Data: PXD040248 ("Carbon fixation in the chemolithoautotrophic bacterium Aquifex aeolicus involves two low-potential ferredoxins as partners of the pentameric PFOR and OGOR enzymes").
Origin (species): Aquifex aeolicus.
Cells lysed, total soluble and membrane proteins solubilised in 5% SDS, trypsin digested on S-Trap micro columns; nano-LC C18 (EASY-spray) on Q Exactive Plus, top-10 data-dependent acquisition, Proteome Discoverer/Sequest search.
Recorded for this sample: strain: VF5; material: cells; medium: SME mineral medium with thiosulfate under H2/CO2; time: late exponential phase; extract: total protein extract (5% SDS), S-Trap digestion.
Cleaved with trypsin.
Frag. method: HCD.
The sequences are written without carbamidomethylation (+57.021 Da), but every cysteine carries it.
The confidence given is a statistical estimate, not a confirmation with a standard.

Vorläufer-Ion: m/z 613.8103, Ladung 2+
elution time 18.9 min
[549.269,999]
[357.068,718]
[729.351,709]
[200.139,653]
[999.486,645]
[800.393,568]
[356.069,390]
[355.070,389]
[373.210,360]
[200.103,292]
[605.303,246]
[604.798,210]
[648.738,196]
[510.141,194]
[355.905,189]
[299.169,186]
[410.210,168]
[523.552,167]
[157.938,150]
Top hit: QVAQAGGAGNPEK
ID confidence: high
Elemental formula: C50H83N17O19; Intensity explained: 54%; Bonds covered: 5 of 12; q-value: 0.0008; Protein: Cytochrome c552 (cycB1, O66981); Residues: 69-81; Precursor neutral mass: 1225.606 Da; Order not shown by the fragments: Q1-V2, G6-N10, P11-K13
Labelled peaks: 373.210 y3, 729.351 y8, 800.393 y9, 999.486 y11, 299.169 b3, 410.210 b4-NH3, 200.139 a2, 604.798 precursor-H2O²⁺, 605.303 precursor-NH3²⁺, 200.103 int. AQ